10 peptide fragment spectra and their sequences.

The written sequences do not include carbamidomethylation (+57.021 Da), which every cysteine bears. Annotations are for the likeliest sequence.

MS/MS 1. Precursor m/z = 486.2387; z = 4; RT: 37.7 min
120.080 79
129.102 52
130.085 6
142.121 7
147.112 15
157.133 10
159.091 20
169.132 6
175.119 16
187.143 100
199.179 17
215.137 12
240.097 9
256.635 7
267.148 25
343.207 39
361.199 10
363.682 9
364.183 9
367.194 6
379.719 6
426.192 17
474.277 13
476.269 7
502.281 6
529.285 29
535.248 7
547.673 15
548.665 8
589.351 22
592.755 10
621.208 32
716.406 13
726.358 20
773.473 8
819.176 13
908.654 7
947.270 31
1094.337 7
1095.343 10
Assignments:
- y1, 175.12
- y3, 343.21
- y4, 529.29
- y6^2+, 379.72
- b7^2+, 426.19
- b9^2+, 535.25
- b10^2+, 592.76
- y4-17^2+, 256.64
- imm F, 120.08
- imm W, 159.09
Possible identities:
* HFDLSHNFADTKWPAR (confidence 90%)
Modifications: none | Mass error: -1.3 ppm | Residues whose order the peaks leave open: H1-N7, F8-A9, T11-K12, P14-A15

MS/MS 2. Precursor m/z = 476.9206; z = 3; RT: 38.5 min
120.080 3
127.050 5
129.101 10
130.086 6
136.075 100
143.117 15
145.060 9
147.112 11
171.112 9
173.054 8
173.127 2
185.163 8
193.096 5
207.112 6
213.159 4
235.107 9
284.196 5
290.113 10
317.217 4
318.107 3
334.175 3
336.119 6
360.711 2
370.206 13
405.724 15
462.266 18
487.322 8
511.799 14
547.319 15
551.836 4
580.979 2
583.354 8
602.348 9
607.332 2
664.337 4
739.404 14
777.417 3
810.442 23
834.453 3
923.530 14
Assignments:
- y1, 147.11
- y3, 317.22
- y5, 487.32
- y6, 602.35
- y7, 739.40
- y7^2+, 370.21
- y8, 810.44
- y8^2+, 405.72
- y9, 923.53
- y9^2+, 462.27
- y10^2+, 511.80
- y11^2+, 547.32
- b2, 173.05
- b3, 336.12
- y1-18, 129.10
- y1-17, 130.09
- b3-18, 318.11
- a2, 145.06
- int AV-28, 143.12
- int AV, 171.11
- int VI-28, 185.16
- int YA-28, 207.11
- int VI, 213.16
- int YA, 235.11
- int AVI, 284.20
- int YAV, 334.18
- imm Y, 136.08
Possible identities:
* DGYAVIAHDGIGLK (confidence 99%)
Modifications: none | Mass error: -0.6 ppm | Residues whose order the peaks leave open: D1-G2, G10-I11, G12-L13

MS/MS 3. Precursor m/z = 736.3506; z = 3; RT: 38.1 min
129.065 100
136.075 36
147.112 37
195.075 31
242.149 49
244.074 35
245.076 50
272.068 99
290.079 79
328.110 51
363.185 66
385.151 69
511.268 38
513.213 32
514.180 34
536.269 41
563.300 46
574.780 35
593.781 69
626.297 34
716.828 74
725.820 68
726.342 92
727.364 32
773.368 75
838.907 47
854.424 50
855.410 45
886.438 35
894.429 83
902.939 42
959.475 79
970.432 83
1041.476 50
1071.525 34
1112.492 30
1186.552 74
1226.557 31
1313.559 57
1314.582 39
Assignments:
- y1, 147.11
- y3, 363.19
- y5, 563.30
- y7, 855.41
- y8, 970.43
- y9, 1041.48
- y10, 1112.49
- y11, 1226.56
- y13^2+, 725.82
- y15^2+, 838.91
- y16^2+, 902.94
- y17^2+, 959.48
- b2, 290.08
- y14-18^2+, 773.37
- y16-17^2+, 894.43
- b2-18, 272.07
- b3-18, 385.15
- b4-18, 513.21
- b5-18, 626.30
- b10-18^2+, 574.78
- int LQ, 242.15
- int DE, 245.08
- imm Y, 136.08
Possible identities:
* ECLQILHSNAADEYSISEK (confidence 99%)
Modifications: only the fixed ones | Mass error: +4.0 ppm | Residues whose order the peaks leave open: E1-C2, H7-S8, E13-Y14, S15-I16, S17-E18

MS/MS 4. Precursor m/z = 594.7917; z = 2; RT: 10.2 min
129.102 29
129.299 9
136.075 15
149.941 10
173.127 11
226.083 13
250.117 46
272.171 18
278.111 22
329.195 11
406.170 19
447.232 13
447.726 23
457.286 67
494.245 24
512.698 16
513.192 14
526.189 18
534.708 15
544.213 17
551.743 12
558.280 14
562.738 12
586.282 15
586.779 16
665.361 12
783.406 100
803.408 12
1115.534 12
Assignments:
- y4, 457.29
- y7, 783.41
- b2, 278.11
- b3, 406.17
- y1-18, 129.10
- y8-18^2+, 447.23
- y8-17^2+, 447.73
- a2, 250.12
- precursor-17^2+, 586.28
- imm Y, 136.08
- precursor-17^2+ 13C, 586.78
Possible identities:
* NYQPNDPGRK (confidence 90%)
Modifications: none | Mass error: +0.4 ppm | Residues whose order the peaks leave open: N1-Y2, P4-D6, P7-K10

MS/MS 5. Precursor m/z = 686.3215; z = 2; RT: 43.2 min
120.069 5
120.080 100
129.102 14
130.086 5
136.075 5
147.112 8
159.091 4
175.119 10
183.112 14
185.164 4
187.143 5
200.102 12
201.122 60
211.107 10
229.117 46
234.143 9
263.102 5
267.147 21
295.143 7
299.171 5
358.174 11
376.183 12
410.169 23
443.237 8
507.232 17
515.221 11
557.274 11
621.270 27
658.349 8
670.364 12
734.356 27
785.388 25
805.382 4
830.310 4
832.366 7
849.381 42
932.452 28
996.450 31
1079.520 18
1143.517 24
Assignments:
- y1, 175.12
- y4, 507.23
- y5, 621.27
- y6, 734.36
- y7, 849.38
- y8, 996.45
- y9, 1143.52
- b2, 229.12
- b3, 376.18
- y5-64, 557.27
- y7-64, 785.39
- y8-64, 932.45
- y9-64, 1079.52
- b2-18, 211.11
- b3-18, 358.17
- a2, 201.12
- int FD, 263.10
- int FF-28, 267.15
- int FF, 295.14
- int FFD, 410.17
- imm F, 120.08
Possible identities:
* EVFFDLNGQM[Oxidation]R (confidence 99%)
Modifications: oxidation on M10 | Mass error: -0.3 ppm | Residues whose order the peaks leave open: E1-V2, G8-M10

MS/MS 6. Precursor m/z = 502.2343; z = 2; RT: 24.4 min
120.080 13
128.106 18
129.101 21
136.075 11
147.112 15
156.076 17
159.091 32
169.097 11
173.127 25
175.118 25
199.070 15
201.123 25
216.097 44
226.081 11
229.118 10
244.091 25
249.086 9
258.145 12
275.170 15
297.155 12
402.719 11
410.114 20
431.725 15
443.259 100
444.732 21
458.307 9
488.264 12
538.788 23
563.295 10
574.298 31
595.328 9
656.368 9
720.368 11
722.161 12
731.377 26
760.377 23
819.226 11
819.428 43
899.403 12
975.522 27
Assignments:
- y1, 147.11
- y2, 275.17
- y4, 443.26
- y5, 574.30
- y6, 760.38
- b2, 244.09
- y1-18, 129.10
- y2-17, 258.15
- b2-18, 226.08
- a2, 216.10
- int PAQ, 297.16
- imm W, 159.09
Possible identities:
* NEWMPAQK (confidence 90%)
Modifications: none | Mass error: -5.2 ppm | Residues whose order the peaks leave open: N1-E2, P5-A6

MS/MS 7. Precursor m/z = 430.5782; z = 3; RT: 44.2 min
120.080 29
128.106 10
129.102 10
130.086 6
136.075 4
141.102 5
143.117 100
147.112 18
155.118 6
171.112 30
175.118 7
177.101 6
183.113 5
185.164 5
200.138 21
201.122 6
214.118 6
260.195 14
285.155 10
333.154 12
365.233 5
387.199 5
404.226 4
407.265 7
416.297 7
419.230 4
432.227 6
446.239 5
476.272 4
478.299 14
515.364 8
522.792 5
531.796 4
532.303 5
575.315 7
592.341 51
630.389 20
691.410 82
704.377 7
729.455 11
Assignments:
- y1, 147.11
- y3, 416.30
- y4, 515.36
- y5, 630.39
- y6, 729.46
- y6^2+, 365.23
- y9^2+, 531.80
- y1-18, 129.10
- y1-17, 130.09
- y9-18^2+, 522.79
- a2, 200.14
- imm F, 120.08
- y9^2+ 13C, 532.30
Possible identities:
* NIEGFVDVLRK (confidence 99%)
Modifications: none | Mass error: -0.9 ppm | Residues whose order the peaks leave open: N1-I2, E3-F5, L9-R10

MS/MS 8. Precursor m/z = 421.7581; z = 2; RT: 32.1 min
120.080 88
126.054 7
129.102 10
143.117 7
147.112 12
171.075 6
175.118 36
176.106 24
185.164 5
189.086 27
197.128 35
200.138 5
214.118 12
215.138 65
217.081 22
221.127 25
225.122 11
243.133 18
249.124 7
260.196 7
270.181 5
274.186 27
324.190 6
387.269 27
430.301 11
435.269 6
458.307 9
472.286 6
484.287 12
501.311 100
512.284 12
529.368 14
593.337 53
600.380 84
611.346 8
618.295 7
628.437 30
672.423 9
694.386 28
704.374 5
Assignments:
- y1, 175.12
- y2, 274.19
- y3, 387.27
- y4, 501.31
- y5, 600.38
- b2, 243.13
- y4-17, 484.29
- b2-18, 225.12
- b3-18, 324.19
- a2, 215.14
- int VN, 214.12
Possible identities:
* ELVNIVR (confidence 99%)
Modifications: none | Mass error: -0.6 ppm | Residues whose order the peaks leave open: E1-L2

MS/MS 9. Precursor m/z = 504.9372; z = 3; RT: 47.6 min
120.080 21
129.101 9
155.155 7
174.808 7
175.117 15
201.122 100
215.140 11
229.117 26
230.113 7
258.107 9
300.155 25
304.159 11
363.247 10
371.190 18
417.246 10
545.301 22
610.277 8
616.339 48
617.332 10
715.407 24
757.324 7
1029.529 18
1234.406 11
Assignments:
- y1, 175.12
- y2, 304.16
- y3, 417.25
- y4, 545.30
- y5, 616.34
- y6, 715.41
- y9, 1029.53
- b2, 229.12
- b3, 300.16
- b4, 371.19
- a2, 201.12
- int EQ-28, 230.11
- int EQ, 258.11
Possible identities:
* DIAAIGEQVAQIER (confidence 99%)
Modifications: none | Mass error: -3.0 ppm | Residues whose order the peaks leave open: D1-I2, G6-Q8

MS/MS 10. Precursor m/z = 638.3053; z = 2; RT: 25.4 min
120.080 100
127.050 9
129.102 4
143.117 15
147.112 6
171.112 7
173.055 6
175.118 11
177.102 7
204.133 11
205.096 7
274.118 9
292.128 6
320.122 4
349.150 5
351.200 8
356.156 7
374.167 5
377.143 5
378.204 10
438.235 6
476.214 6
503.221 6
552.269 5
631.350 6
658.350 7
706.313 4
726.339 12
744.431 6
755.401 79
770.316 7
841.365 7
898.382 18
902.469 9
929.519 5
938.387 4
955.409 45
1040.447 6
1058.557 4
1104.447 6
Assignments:
- y1, 175.12
- y6, 631.35
- y7, 744.43
- y9, 929.52
- y10, 1058.56
Possible identities:
* GCENALQTAVGR (confidence 90%)
Modifications: only the fixed ones | Mass error: -6.0 ppm | Residues whose order the peaks leave open: G1-C2, N4-A5, Q7-G11

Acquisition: Taxon: Caenorhabditis elegans. Experimental condition: material: embryos; treatment: heat stress (26 °C); extract: GFP-Trap immunoprecipitation. Digested with trypsin. Instrument: Orbitrap Exploris 480; fragmentation: HCD.